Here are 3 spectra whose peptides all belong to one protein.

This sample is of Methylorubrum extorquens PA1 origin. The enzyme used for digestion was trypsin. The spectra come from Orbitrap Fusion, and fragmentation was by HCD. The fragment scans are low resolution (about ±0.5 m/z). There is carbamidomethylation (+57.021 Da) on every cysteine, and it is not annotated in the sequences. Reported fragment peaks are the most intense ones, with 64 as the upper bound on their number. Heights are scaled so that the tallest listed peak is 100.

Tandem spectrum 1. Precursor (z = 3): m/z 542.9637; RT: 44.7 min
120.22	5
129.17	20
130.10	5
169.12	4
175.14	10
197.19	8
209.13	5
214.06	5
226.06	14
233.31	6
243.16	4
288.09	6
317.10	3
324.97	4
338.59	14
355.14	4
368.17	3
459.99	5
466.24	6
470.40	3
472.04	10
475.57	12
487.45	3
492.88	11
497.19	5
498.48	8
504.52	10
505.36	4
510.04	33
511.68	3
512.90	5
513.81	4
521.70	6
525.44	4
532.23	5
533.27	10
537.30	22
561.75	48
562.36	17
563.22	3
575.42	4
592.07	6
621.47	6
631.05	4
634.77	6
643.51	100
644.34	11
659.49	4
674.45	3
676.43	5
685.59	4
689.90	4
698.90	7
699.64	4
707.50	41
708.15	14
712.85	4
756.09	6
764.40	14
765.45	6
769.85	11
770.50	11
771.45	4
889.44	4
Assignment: VNKYGFIETPFRR
How sure: 99%
Ion assignments: 120.22 -> F immonium, 175.14 -> y1, 214.06 -> b2, 338.59 -> y5 2+, 355.14 -> b6 2+, 472.04 -> y11 3+, 510.04 -> y12 3+, 533.27 -> y8 2+, 537.30 -> p-H2O 3+, 561.75 -> y9 2+, 562.36 -> b5, 563.22 -> b5 isotope, 643.51 -> y10 2+, 676.43 -> y5, 707.50 -> y11 2+, 764.40 -> y12 2+

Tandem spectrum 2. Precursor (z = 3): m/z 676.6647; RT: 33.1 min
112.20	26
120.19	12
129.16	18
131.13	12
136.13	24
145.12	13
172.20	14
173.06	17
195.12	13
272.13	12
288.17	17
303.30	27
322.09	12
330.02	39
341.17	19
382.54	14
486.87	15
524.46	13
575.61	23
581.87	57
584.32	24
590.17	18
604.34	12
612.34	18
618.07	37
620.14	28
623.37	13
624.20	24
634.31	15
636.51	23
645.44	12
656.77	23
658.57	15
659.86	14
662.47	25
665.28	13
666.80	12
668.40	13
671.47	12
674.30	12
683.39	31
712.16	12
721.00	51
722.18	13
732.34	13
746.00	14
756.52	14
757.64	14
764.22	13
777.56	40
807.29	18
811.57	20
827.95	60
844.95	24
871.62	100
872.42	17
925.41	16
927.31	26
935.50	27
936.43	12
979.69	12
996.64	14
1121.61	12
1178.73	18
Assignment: SAQSTLYDGRTGEPFDRK
How sure: 99%
Ion assignments: 120.19 -> F immonium, 129.16 -> y1-H2O, 131.13 -> a2, 136.13 -> Y immonium, 303.30 -> y2, 581.87 -> y10 2+, 624.20 -> y16 3+, 662.47 -> y5, 721.00 -> y12 2+, 732.34 -> b14 2+, 777.56 -> y13 2+, 827.95 -> y14 2+, 871.62 -> y15 2+, 935.50 -> y16 2+

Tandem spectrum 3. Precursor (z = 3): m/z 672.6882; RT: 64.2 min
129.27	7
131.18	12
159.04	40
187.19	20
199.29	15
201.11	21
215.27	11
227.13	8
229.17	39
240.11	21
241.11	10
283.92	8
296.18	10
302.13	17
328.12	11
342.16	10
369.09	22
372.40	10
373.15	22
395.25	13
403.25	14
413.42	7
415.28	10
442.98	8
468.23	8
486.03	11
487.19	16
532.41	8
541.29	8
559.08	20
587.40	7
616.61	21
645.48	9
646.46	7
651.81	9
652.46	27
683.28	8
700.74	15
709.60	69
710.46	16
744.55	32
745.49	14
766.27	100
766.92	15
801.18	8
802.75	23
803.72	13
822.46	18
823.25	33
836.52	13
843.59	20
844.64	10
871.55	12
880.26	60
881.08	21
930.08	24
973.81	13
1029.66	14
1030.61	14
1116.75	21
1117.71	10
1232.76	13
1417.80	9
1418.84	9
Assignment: ASVDLIDADSGEVVLEAGKK
How sure: 99%
Ion assignments: 131.18 -> a2, 159.04 -> b2, 240.11 -> b3-H2O, 373.15 -> b4 or y11 3+, 403.25 -> y4, 413.42 -> y8-H2O 2+, 468.23 -> b5-H2O, 532.41 -> y5, 559.08 -> y11 2+, 616.61 -> y12 2+, 645.48 -> y6, 651.81 -> y13 2+, 709.60 -> y14 2+, 744.55 -> y7, 745.49 -> y7 isotope, 766.27 -> y15 2+, 822.46 -> y16 2+, 843.59 -> y8, 844.64 -> y8 isotope, 880.26 -> y17 2+, 1029.66 -> y10, 1116.75 -> y11, 1117.71 -> y11 isotope, 1417.80 -> y14, 1418.84 -> y14 isotope

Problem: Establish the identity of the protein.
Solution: DNA-directed RNA polymerase subunit beta (rpoB, A9W8N8).

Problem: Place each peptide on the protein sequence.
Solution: ASVDLIDADSGEVVLEAGKK (257-276), VNKYGFIETPFRR (589-601), SAQSTLYDGRTGEPFDRK (1223-1240).

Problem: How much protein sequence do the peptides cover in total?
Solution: A total of 51 of 1376 residues (4%).